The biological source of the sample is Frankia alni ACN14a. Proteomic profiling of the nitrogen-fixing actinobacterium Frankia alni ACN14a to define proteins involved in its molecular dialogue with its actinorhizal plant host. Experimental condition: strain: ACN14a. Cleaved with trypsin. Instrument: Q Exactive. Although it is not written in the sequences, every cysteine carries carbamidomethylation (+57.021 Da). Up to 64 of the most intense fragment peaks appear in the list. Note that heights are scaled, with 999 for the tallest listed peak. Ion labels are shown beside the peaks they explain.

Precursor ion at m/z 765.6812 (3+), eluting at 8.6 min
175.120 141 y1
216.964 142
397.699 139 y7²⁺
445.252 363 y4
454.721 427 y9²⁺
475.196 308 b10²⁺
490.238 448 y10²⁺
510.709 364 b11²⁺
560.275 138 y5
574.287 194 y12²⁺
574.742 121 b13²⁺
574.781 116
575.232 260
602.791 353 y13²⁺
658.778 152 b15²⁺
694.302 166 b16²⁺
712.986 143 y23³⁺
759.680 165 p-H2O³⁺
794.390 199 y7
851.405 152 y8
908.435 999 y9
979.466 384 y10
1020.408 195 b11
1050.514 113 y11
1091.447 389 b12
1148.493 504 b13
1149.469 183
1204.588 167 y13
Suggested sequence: SAAGSDHHDAAAGPAAGGPHDQAAR [almost certain, 99%]
PTMs: none
Monoisotopic mass: 2294.0173 Da
Intensity explained: 91%
Cleavages seen: 13 of 24
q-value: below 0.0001
From protein: tRNA(Ile)-lysidine synthase (hpt, Q0RBH6)
Location: 4-28
Species: Frankia alni